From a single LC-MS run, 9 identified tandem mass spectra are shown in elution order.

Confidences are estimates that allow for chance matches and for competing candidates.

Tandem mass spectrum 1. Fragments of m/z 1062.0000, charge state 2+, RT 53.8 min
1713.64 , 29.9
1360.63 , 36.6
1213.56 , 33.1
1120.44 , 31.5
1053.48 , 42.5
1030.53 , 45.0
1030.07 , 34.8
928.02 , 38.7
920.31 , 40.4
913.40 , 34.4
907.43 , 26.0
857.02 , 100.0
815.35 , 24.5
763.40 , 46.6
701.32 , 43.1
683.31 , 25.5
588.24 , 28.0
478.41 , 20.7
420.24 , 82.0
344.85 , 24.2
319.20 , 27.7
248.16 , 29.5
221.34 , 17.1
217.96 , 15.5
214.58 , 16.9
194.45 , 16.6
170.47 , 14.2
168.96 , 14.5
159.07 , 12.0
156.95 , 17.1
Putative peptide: YEGHTLNHNFFSQQTATK
Assignment confidence: probable
Lower-ranked matches: none close
Calculated monoisotopic mass: 2121.9868 Da | Precursor mass error: -0.6 ppm | Matched intensity: 46% | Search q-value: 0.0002 | Precursor neutral mass: 2121.985 Da
Interpreted peaks:
  248.16 y2 +TK
  319.20 y3 +A
  420.24 y4 +T
  763.40 y7 +SQQ
  588.24 b5
  701.32 b6 +L
  815.35 b7 +N
  1213.56 b10 +HNF
  1360.63 b11 +F
  907.43 y16-NH3^2
  683.31 b6-H2O
  1053.48 precursor-NH3^2

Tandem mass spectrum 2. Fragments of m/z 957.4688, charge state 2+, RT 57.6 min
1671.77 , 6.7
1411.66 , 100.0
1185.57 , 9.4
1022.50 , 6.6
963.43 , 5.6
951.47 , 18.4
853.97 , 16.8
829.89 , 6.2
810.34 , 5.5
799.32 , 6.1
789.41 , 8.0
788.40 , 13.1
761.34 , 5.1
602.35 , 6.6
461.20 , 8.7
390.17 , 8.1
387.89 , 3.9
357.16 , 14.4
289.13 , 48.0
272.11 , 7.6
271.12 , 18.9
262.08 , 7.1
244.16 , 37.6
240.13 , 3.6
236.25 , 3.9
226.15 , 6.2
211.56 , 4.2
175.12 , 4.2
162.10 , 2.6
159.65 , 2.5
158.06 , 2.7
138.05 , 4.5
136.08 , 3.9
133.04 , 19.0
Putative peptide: LTC[+57.0215]KPEYAYGETGSLPK
Assignment confidence: probable
Lower-ranked matches: none close
Calculated monoisotopic mass: 1912.9241 Da | Precursor mass error: -0.5 ppm | Matched intensity: 72% | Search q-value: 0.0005 | Protein match: peptidylprolyl isomerase (MEDL_23279, A0A8S3RIT4) | Precursor neutral mass: 1912.923 Da
Interpreted peaks:
  244.16 y2 +PK
  602.35 y6
  788.40 y8 +GE
  951.47 y9 +Y
  1022.50 y10 +A
  1185.57 y11 +Y
  1411.66 y13 +PE
  963.43 b8
  226.15 y2-H2O
  357.16 b3-H2O
  262.08 internal-TC[+57.0215]
  289.13 internal-C[+57.0215]K
  461.20 internal-PEYA
  133.04 imm(C(cam))
  136.08 imm(Y)

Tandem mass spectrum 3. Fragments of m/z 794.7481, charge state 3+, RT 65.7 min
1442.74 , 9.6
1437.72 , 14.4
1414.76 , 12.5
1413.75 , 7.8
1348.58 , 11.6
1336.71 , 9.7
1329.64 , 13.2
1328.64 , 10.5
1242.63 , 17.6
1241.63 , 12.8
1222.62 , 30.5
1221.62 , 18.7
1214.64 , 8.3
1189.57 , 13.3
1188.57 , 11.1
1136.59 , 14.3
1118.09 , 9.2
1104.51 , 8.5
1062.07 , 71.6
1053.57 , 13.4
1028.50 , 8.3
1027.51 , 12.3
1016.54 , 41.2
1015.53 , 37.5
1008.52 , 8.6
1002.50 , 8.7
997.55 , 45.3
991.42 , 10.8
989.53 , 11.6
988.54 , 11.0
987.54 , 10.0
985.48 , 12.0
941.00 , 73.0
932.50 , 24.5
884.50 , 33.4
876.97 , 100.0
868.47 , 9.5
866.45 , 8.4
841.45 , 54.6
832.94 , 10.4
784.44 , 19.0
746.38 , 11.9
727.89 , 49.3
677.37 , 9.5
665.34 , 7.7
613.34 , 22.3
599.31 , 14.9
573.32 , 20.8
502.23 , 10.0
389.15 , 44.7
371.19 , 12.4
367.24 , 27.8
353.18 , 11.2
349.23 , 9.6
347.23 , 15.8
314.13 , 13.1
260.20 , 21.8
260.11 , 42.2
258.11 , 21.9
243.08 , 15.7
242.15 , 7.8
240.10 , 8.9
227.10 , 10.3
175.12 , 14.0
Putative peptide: MQELQANITTVQAANRPGGQVR
Assignment confidence: probable
Lower-ranked matches: none close
Calculated monoisotopic mass: 2381.2234 Da | Precursor mass error: -0.4 ppm | Matched intensity: 56% | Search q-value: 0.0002 | Precursor neutral mass: 2381.222 Da
Interpreted peaks:
  175.12 y1 +R
  613.34 y6
  677.37 y13^2
  727.89 y14^2 +T
  784.44 y15^2 +I
  841.45 y16^2 +N
  876.97 y17^2 +A
  941.00 y18^2 +Q
  997.55 y19^2 +L
  1062.07 y20^2 +E
  260.11 b2 +MQ
  389.15 b3 +E
  502.23 b4 +L
  866.45 y8-NH3
  1008.52 y10-NH3
  1136.59 y11-NH3
  1336.71 y13-NH3
  832.94 y16-NH3^2
  868.47 y17-NH3^2
  932.50 y18-NH3^2
  988.54 y19-H2O^2
  243.08 b2-NH3
  240.10 internal-QE-H2O
  242.15 internal-LQ
  258.11 internal-QE
  353.18 internal-QEL-H2O
  371.19 internal-QEL
Probably mixed in: LPRPPPPEMPESLK, 2+, precursor 794.43. Ions: y2 260.20, y3 347.23, b3 367.24, y5 573.32, b8 884.50, b9 1015.53, y9 1027.51, y11 1221.62, b11 1241.63

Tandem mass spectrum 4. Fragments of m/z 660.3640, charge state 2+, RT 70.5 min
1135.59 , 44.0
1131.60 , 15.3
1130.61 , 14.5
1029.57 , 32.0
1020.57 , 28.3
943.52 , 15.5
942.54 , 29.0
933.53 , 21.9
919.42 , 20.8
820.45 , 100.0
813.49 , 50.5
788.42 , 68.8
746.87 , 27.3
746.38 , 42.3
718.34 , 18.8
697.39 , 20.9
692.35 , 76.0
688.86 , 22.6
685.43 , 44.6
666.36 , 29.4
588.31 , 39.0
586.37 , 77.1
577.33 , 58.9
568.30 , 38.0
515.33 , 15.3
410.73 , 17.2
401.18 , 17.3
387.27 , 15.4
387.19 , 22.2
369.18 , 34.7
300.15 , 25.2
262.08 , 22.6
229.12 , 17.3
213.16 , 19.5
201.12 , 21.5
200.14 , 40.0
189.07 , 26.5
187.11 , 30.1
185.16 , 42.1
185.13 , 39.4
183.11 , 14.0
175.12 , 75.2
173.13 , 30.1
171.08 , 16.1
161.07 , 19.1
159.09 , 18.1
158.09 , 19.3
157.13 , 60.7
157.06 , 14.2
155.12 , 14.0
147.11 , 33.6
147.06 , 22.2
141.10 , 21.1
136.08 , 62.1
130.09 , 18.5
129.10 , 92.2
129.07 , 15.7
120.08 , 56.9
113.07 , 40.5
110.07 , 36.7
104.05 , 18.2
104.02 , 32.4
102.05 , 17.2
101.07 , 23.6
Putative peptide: ALDSIKDTLTSR
Assignment confidence: secure
Lower-ranked matches: none close
Calculated monoisotopic mass: 1318.7092 Da | Precursor mass error: +3.2 ppm | Matched intensity: 31% | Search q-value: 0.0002 | Protein match: VWFA domain-containing protein (MEDL_55961, A0A8S3UNH0) | Precursor neutral mass: 1318.713 Da
Interpreted peaks:
  175.12 y1 +R
  577.33 y5
  692.35 y6 +D
  820.45 y7 +K
  410.73 y7^2
  933.53 y8 +I
  1020.57 y9 +S
  1135.59 y10 +D
  568.30 y10^2
  185.13 b2 +AL
  300.15 b3 +D
  387.19 b4 +S
  158.09 y1-NH3
  369.18 b4-H2O
  157.13 a2
Probably mixed in: GMTSEQVAQVLR, 2+, precursor 659.84. Ions: b2 189.07, y3 387.27, y4 515.33, y5 586.37, y6 685.43, y7 813.49, y8 942.54, y9 1029.57, y10 1130.61

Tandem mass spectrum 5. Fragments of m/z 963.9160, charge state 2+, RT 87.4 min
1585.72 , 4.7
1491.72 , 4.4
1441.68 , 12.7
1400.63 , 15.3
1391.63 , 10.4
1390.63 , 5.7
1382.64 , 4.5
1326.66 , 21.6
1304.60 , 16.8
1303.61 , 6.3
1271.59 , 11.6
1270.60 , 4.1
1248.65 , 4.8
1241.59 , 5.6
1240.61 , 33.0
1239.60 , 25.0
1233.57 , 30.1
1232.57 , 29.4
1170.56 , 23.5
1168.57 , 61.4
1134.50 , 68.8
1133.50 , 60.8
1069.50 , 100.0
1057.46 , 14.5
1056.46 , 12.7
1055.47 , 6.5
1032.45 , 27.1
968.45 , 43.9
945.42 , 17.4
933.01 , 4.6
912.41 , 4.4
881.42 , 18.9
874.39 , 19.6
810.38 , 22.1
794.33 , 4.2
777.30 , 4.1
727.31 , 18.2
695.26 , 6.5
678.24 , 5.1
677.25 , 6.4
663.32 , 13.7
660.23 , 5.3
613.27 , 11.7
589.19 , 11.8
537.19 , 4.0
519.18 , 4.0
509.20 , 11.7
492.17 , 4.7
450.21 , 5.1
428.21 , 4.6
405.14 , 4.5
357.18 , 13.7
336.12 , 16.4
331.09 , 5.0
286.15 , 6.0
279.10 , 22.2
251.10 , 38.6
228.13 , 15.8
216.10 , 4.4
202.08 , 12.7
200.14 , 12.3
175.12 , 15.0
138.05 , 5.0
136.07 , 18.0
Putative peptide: DYGSNSAVTSAFNYM[+15.9949]QR
Assignment confidence: secure
Lower-ranked matches: none close
Calculated monoisotopic mass: 1925.8214 Da | Precursor mass error: -2.0 ppm | Matched intensity: 73% | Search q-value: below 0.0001 | Protein match: Tetraspanin (MEDL_24028, A0A8S3RYR7) | Precursor neutral mass: 1925.817 Da
Interpreted peaks:
  175.12 y1 +R
  450.21 y3 +M[+15.9949]Q
  613.27 y4 +Y
  727.31 y5 +N
  874.39 y6 +F
  945.42 y7 +A
  1032.45 y8 +S
  1133.50 y9 +T
  1232.57 y10 +V
  1303.61 y11 +A
  1390.63 y12 +S
  279.10 b2 +DY
  336.12 b3 +G
  537.19 b5 +SN
  695.26 b7 +SA
  794.33 b8 +V
  286.15 y2-NH3
  663.32 y5-CH4SO
  810.38 y6-CH4SO
  881.42 y7-CH4SO
  968.45 y8-CH4SO
  1069.50 y9-CH4SO
  1168.57 y10-CH4SO
  1239.60 y11-CH4SO
  405.14 b4-H2O
  519.18 b5-H2O
  677.25 b7-H2O
  678.24 b7-NH3
  777.30 b8-NH3
  251.10 a2
  136.07 imm(Y)
  1134.50 y9 13C
  1233.57 y10 13C
  1240.61 y11-CH4SO 13C
Probably mixed in: NLEAVETLGSTSTIC[+57.0215]SDK, 2+, precursor 962.96. Ions: b2 228.13, b3 357.18, b4 428.21, y4 509.20, y10 1055.47

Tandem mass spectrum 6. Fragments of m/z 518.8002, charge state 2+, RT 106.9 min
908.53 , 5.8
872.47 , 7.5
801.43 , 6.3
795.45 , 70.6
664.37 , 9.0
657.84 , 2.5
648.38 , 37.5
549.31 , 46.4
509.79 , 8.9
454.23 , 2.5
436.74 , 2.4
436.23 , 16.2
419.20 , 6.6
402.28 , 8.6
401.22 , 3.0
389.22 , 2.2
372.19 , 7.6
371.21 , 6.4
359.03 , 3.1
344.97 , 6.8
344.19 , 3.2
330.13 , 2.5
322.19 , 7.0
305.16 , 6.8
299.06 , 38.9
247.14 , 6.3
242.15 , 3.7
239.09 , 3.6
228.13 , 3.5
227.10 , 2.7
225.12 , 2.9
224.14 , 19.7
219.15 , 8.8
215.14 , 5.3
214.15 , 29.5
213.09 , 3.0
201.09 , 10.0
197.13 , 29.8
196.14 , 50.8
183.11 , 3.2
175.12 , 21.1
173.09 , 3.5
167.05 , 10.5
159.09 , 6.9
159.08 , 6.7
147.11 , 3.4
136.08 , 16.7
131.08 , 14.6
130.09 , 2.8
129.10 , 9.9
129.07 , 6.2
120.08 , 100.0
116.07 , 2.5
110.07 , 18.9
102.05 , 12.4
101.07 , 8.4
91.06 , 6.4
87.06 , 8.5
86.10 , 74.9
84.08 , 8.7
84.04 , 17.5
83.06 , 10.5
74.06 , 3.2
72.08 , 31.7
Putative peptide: QLFVLNFR
Assignment confidence: secure
Lower-ranked matches: none close
Calculated monoisotopic mass: 1035.5866 Da | Precursor mass error: -0.7 ppm | Matched intensity: 62% | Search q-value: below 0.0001 | Protein match: UPF0183 protein C16orf70 homolog,UPF0183 protein CG7083,UPF0183 protein C16orf70 (MEDL_50813, A0A8S3TWT3) | Precursor neutral mass: 1035.586 Da
Interpreted peaks:
  175.12 y1 +R
  322.19 y2 +F
  436.23 y3 +N
  549.31 y4 +L
  648.38 y5 +V
  795.45 y6 +F
  908.53 y7 +L
  242.15 b2 +QL
  389.22 b3 +F
  305.16 y2-NH3
  419.20 y3-NH3
  224.14 b2-H2O
  225.12 b2-NH3
  371.21 b3-H2O
  372.19 b3-NH3
  101.07 a1
  214.15 a2
  509.79 precursor-H2O^2
  219.15 internal-FV-CO
  228.13 internal-LN
  247.14 internal-FV
  72.08 imm(V)
  84.04 imm(Q-NH3)
  86.10 imm(L/I)
  87.06 imm(N)
  120.08 imm(F)

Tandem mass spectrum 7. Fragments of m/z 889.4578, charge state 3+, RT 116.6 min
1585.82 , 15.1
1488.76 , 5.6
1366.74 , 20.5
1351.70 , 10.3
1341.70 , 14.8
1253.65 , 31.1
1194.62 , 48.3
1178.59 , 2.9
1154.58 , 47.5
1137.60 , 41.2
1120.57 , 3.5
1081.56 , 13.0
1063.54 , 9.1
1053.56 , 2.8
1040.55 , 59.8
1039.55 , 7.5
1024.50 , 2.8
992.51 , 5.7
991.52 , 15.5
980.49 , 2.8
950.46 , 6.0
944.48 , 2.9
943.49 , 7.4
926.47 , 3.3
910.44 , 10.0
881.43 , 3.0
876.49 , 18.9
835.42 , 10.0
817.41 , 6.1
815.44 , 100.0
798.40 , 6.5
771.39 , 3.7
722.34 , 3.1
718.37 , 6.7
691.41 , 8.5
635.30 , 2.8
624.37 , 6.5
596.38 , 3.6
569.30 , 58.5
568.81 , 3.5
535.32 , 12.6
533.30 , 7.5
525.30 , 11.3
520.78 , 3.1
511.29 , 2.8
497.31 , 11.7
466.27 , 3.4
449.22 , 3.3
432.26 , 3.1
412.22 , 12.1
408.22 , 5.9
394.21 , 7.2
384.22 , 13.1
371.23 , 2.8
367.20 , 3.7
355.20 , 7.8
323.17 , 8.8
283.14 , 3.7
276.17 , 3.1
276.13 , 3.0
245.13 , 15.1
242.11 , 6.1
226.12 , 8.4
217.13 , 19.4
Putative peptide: FVKEEFTSIPFFGPPQPGQTGSIR
Assignment confidence: secure
Lower-ranked matches: none close
Calculated monoisotopic mass: 2665.3540 Da | Precursor mass error: -0.9 ppm | Matched intensity: 60% | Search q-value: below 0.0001 | Protein match: GPR158/179 extracellular domain-containing protein (MEDL_33437, A0A8S3SHR1) | Precursor neutral mass: 2665.352 Da
Interpreted peaks:
  432.26 y4
  533.30 y5 +T
  718.37 y7 +GQ
  815.44 y8 +P
  408.22 y8^2
  943.49 y9 +Q
  1040.55 y10 +P
  520.78 y10^2
  1137.60 y11 +P
  569.30 y11^2
  1194.62 y12 +G
  1341.70 y13 +F
  1488.76 y14 +F
  1585.82 y15 +P
  881.43 b7
  1081.56 b9 +SI
  1178.59 b10 +P
  926.47 b16^2
  798.40 y8-NH3
  1120.57 y11-NH3
  950.46 b8-H2O
  1063.54 b9-H2O
  1053.56 a9
  217.13 internal-PF-CO
  226.12 internal-PQ
  245.13 internal-PF
  283.14 internal-QPG
  323.17 internal-PPQ
  449.22 internal-PFFG

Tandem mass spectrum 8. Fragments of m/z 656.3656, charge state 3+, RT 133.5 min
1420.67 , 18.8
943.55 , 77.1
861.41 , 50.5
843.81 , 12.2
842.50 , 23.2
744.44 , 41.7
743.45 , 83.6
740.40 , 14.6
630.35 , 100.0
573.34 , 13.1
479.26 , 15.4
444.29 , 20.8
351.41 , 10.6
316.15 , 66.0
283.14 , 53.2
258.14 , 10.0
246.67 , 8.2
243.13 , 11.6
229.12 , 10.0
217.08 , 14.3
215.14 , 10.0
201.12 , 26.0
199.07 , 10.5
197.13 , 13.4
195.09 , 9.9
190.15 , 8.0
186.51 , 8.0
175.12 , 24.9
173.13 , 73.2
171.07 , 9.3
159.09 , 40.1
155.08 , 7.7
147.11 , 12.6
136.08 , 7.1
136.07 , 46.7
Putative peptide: SLDVVDPGQITVLGEGIVR
Assignment confidence: secure
Lower-ranked matches: none close
Calculated monoisotopic mass: 1966.0735 Da | Precursor mass error: +0.7 ppm | Matched intensity: 63% | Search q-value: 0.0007 | Protein match: FLNA (MEDL_63520, A0A8S3VDG6) | Precursor neutral mass: 1966.075 Da
Interpreted peaks:
  175.12 y1 +R
  444.29 y4 +GIV
  573.34 y5 +E
  630.35 y6 +G
  743.45 y7 +L
  842.50 y8 +V
  943.55 y9 +T
  201.12 b2 +SL
  316.15 b3 +D
  173.13 a2
  155.08 internal-PG
  197.13 internal-IT-H2O
  215.14 internal-IT
  229.12 internal-LD
  283.14 internal-PGQ

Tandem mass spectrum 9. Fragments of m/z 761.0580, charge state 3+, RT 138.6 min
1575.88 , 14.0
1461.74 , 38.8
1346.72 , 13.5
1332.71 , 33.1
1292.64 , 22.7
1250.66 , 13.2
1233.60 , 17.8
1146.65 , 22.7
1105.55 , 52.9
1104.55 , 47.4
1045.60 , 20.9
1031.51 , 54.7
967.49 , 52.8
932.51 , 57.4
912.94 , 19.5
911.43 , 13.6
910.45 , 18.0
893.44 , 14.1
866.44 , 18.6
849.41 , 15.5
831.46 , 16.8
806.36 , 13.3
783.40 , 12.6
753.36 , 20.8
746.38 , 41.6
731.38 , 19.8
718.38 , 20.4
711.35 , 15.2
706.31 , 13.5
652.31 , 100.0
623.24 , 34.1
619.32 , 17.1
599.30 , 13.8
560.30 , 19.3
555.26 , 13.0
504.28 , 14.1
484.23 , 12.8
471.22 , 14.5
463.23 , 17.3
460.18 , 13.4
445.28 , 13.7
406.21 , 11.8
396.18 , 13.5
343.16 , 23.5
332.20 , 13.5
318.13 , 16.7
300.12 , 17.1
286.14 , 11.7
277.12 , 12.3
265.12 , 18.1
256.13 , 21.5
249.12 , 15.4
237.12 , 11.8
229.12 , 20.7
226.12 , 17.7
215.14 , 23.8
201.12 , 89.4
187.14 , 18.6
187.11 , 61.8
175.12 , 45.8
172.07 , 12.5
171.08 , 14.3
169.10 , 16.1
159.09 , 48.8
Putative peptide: TSEIEFIEGETLTLVDNSKR
Assignment confidence: secure
Lower-ranked matches: none close
Calculated monoisotopic mass: 2280.1485 Da | Precursor mass error: +1.6 ppm | Matched intensity: 23% | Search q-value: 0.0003 | Protein match: SH3 domain-containing protein (MEDL_40552, A0A8S3T9U4) | Precursor neutral mass: 2280.152 Da
Interpreted peaks:
  175.12 y1 +R
  504.28 y4 +NSK
  619.32 y5 +D
  718.38 y6 +V
  831.46 y7 +L
  932.51 y8 +T
  1045.60 y9 +L
  1146.65 y10 +T
  1332.71 y12 +GE
  1461.74 y13 +E
  731.38 y13^2
  318.13 b3 +TSE
  171.08 b2-H2O
  300.12 b3-H2O

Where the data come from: The analysed material came from Mytilus edulis. Conditions of this sample: material: digestive gland mitochondria; extract: phosphoprotein enrichment; treatment: hypoxia-reoxygenation (10 min anoxia, 15 min reoxygenation). Protease for the digest: trypsin. MS instrument: Q Exactive.